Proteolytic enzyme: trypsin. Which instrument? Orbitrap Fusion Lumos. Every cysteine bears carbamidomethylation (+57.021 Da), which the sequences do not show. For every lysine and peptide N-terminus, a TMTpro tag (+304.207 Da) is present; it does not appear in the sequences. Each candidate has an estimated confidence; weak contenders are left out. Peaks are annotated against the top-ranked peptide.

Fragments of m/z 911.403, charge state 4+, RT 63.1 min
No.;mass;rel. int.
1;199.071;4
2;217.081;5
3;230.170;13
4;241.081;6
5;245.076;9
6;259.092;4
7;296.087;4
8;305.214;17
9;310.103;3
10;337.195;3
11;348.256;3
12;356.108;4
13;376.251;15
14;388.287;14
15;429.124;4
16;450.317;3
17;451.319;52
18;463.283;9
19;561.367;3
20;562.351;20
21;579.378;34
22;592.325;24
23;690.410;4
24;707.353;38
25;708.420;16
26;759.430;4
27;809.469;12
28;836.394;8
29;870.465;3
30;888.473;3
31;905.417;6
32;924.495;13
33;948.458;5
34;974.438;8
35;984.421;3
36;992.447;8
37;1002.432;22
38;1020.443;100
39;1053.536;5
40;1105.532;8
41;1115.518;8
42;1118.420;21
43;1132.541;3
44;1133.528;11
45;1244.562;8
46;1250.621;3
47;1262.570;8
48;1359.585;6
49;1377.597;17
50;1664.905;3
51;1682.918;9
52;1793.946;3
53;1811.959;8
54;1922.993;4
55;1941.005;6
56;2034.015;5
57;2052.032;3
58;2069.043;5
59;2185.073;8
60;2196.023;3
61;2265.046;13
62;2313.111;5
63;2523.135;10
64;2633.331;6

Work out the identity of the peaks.
b7-H3PO4 at 1020.443, y1 at 451.319, b4 at 707.353, y2 at 579.378, b3 at 592.325, b7 at 1118.420, y2-NH3 at 562.351, tag ion at 305.214, b10-H3PO4 at 1377.597, y3 at 708.420, b1 at 376.251, y5 at 924.495, y13-H2O at 2265.046, y4 at 809.469, b8-H3PO4 at 1133.528, y9-H3PO4 at 1682.918, b2 at 463.283, internal-ED at 245.076, b9-H3PO4 at 1262.570, b5 at 836.394, y13-H3PO4 at 2185.073, y10-H3PO4 at 1811.959, b6-H3PO4 at 905.417, y11-H3PO4 at 1941.005, internal-EE-H2O at 241.081, y6 at 1053.536, internal-SE at 217.081, y3-H2O at 690.410, internal-EE at 259.092, internal-SE-H2O at 199.071, y2-H2O at 561.367, a1 at 348.256, y8-H3PO4 at 1250.621

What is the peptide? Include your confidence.
ASEDES[Phospho]DLEDEEEKS[Phospho]QEDTEQK (secure)

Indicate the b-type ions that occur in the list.
b1, b2, b3, b4, b5 and b7.

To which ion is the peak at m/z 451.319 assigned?
That peak, m/z 451.319, is y1: the last residue (K), charge 1+.